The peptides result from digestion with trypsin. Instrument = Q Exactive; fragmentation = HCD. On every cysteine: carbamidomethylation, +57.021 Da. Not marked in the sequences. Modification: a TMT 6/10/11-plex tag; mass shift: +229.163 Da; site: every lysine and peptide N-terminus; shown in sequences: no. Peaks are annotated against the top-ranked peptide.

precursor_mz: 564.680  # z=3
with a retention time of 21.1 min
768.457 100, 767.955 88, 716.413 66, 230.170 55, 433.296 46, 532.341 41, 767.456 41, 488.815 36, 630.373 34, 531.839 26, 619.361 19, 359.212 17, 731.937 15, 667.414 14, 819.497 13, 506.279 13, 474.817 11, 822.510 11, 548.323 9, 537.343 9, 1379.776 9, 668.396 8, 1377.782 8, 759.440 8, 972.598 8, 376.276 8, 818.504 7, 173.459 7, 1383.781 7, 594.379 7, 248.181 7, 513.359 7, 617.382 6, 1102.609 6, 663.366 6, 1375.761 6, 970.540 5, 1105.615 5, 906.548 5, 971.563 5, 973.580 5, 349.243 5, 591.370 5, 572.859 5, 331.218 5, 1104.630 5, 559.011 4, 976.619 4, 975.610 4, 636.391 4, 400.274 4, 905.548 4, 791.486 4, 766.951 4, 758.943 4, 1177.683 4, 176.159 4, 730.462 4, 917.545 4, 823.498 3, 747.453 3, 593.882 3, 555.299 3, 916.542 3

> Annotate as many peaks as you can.
230.170	cleaved tag
331.218	a1
359.212	b1
376.276	y1
433.296	y2
488.815	b4++
506.279	b2
537.343	b5++
548.323	y3
572.859	b6++
591.370	a3
593.882	y7++
619.361	b3
630.373	b7++
667.414	y8++
716.413	y5
976.619	b4

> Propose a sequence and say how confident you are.
1. EFLKPADGK (99%)

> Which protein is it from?
RGG repeats nuclear RNA binding protein B (RGGB, O23593), residues 290 to 298 (not unique: other genes encoding it, 3).

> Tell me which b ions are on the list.
b1, b2, b3, b4, b5, b6 and b7.

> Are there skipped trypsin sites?
None present.

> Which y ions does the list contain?
y1, y2, y3, y5, y7 and y8.